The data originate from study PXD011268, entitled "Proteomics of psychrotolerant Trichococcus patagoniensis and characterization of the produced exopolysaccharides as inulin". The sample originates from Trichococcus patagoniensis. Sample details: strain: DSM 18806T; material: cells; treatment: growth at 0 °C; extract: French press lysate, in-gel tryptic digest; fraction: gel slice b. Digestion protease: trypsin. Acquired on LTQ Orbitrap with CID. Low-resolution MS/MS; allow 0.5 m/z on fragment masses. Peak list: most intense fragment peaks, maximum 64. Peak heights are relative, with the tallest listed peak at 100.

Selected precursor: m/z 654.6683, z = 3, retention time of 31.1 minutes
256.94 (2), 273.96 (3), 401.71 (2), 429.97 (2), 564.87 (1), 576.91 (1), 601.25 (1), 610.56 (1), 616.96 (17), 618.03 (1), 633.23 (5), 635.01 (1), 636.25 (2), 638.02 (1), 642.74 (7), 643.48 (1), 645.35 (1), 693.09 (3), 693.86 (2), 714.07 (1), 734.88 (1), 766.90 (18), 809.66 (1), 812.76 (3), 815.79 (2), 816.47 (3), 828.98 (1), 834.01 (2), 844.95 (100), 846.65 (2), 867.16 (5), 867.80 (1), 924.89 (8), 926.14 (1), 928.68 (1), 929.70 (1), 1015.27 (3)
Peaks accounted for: b2 = 273.96 | y17³⁺ = 616.96 | y13²⁺ = 693.09 | y14²⁺ = 766.90 | y15²⁺ = 816.47 | b8 = 834.01 | y16²⁺ = 844.95 | y17²⁺ = 924.89 | y9 = 1015.27
Peptide: LC[+57.0215]GVM[+15.9949]AGELGEDINLAKR
Confidence: confident, 99%
Modified residues: carbamidomethylation on C2 and oxidation on M5 | Calculated mass: 1960.9710 Da | Order not fixed by the main ion series: A6-E8, G10-R18